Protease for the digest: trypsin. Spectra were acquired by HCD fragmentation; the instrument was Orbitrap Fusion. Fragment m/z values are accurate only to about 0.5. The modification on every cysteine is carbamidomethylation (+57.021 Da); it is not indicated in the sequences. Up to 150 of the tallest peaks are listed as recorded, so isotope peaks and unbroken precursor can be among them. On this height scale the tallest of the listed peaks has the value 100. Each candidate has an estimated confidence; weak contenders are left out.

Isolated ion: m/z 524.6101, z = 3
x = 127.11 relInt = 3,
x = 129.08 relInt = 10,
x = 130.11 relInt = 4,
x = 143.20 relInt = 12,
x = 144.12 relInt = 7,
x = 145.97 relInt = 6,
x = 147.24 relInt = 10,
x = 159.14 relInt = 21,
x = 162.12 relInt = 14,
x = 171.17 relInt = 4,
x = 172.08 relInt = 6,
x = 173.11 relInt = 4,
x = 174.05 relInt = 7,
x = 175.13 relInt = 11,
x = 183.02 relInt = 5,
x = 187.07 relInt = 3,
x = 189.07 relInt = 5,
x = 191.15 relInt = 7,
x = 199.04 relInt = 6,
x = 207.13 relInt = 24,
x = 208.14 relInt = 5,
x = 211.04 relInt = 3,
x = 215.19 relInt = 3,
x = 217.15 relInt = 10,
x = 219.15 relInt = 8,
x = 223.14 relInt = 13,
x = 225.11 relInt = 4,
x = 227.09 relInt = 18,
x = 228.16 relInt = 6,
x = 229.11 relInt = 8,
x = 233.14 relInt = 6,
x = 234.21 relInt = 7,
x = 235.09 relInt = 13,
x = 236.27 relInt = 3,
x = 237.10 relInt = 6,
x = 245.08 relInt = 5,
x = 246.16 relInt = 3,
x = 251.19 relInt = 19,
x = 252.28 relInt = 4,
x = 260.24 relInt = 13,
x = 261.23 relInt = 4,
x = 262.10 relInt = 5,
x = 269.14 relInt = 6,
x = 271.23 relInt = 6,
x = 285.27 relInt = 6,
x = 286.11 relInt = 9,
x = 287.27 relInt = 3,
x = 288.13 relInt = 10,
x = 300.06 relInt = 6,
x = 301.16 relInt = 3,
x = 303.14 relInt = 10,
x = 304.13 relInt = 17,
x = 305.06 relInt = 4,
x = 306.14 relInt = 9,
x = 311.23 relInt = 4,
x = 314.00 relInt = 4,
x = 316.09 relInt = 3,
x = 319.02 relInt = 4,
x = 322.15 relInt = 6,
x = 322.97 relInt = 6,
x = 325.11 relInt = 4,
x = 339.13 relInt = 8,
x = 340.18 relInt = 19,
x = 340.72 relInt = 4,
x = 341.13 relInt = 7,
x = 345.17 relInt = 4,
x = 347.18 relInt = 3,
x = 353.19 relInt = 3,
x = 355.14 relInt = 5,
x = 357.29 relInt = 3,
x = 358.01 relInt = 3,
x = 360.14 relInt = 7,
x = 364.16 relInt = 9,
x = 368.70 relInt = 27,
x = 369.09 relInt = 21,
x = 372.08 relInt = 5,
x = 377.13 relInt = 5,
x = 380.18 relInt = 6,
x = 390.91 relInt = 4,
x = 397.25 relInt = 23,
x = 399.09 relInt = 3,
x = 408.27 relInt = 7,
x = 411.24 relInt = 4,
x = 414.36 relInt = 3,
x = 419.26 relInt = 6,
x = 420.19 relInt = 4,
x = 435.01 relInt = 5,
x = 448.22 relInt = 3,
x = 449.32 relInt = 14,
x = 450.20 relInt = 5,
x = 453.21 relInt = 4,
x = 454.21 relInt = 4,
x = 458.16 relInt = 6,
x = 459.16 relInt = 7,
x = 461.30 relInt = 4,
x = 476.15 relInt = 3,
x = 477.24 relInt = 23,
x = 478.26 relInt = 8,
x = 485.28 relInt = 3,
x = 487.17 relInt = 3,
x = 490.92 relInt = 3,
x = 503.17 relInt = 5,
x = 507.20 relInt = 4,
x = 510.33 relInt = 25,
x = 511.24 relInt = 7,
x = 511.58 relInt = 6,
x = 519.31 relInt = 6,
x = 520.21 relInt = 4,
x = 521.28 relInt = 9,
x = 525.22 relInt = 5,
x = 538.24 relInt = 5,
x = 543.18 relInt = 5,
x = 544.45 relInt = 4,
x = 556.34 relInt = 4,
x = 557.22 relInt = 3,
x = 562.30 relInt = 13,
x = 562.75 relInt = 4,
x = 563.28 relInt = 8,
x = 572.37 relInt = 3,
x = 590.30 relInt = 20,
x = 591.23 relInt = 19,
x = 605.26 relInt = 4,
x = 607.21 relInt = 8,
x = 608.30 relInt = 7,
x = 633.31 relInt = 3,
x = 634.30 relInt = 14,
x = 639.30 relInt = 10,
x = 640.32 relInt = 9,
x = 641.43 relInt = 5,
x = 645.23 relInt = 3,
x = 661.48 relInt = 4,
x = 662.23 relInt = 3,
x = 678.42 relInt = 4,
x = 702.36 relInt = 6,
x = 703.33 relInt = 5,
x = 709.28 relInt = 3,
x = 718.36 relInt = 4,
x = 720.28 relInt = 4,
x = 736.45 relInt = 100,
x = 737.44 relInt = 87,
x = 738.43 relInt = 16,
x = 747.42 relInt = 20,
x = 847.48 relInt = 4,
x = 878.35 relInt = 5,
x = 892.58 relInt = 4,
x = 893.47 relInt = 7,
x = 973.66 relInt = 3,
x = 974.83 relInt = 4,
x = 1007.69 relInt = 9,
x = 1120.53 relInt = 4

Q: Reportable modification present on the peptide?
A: None to report.

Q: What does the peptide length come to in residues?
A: Its length is 14 residues.

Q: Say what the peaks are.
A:
736.45  y6
368.70  y6 2+
510.33  y4
207.13  a2
397.25  y3
304.13  b3-H2O
260.24  y2
235.09  b2
217.15  b2-H2O
639.30  y5
147.24  y1
129.08  y1-H2O
511.24  y4 iso1
322.15  b3
892.58  y8
453.21  b4

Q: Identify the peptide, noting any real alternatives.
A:
1. FSSMLNGVPELHLK - 0.99

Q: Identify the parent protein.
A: Ribosomal subunit interface protein (AB1Y20_003707, A0AB34J4M6), residues 61 to 74.

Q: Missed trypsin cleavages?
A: None present.

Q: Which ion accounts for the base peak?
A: m/z 736.45 is labelled y6, which refers to the last 6 residues (PELHLK), charge 1+.